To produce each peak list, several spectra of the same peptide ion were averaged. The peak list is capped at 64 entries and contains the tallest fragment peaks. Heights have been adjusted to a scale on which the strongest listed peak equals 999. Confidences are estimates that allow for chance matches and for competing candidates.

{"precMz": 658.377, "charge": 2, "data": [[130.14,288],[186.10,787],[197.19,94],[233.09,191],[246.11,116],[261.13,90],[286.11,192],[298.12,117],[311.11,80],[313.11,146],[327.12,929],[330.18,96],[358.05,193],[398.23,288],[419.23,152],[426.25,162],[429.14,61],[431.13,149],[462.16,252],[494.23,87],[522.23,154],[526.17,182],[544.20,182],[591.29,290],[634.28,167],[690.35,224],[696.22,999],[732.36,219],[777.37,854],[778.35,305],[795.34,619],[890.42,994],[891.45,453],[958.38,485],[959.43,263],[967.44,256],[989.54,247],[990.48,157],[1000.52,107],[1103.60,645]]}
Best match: LVNVLSVEDLSK
Est. probability: 0.99
Mods: none | Chemical formula: C58H102N14O20 | Calculated monoisotopic mass: 1314.7395 Da | Order not shown by the fragments: L1-V2, D9-K12
What each peak is: 130.14 y(1)-NH3, 327.12 b(3), 330.18 y(3)-NH3, 398.23 a(4), 426.25 b(4), 462.16 y(4), 522.23 b(5)-NH3, 591.29 y(5), 690.35 y(6), 777.37 y(7), 778.35 y(7) M+1, 890.42 y(8), 891.45 y(8) M+1, 989.54 y(9), 990.48 y(9) M+1, 1103.60 y(10)

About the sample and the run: The sample was sourced from Zea mays. Fragmentation was done with HCD. Fragment tolerance: 0.5 m/z.